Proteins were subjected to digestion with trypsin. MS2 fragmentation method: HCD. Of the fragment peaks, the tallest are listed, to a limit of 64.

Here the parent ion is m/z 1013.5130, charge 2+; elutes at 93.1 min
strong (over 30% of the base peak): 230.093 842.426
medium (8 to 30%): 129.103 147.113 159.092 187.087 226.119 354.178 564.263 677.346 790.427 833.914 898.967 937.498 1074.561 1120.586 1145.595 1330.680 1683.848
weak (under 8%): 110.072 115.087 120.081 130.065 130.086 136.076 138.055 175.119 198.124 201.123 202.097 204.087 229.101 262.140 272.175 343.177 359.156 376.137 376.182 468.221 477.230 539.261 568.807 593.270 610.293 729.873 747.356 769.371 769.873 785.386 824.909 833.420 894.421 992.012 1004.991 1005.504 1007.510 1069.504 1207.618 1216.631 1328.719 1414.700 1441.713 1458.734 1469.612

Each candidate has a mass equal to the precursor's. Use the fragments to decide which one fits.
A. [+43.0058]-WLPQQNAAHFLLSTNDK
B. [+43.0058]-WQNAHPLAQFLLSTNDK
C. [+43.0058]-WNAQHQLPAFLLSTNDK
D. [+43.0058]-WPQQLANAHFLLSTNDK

A, which is [+43.0058]-WLPQQNAAHFLLSTNDK. Matched b and y ions: 19 for A, 11 for B, 10 for C and 13 for D.

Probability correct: 99%
Ions assigned: [(110.072, "imm H"), (120.081, "imm F"), (129.103, "y1-H2O"), (130.086, "y1-NH3"), (147.113, "y1"), (159.092, "imm W"), (198.124, "internal-PQ-CO"), (201.123, "internal-LS"), (202.097, "a1"), (226.119, "internal-PQ"), (230.093, "b1"), (262.140, "y2"), (343.177, "b2"), (354.178, "internal-PQQ"), (359.156, "y3-NH3"), (376.182, "y3"), (468.221, "internal-PQQN"), (477.230, "y4"), (539.261, "internal-PQQNA"), (564.263, "y5"), (610.293, "internal-PQQNAA"), (677.346, "y6"), (729.873, "y13^2"), (785.386, "y14-NH3^2"), (790.427, "y7"), (833.420, "y15-H2O^2"), (833.914, "y15-NH3^2"), (842.426, "y15^2"), (898.967, "y16^2"), (937.498, "y8"), (1004.991, "prec-NH3^2"), (1074.561, "y9"), (1145.595, "y10"), (1216.631, "y11"), (1330.680, "y12"), (1441.713, "y13-NH3"), (1458.734, "y13"), (1683.848, "y15")]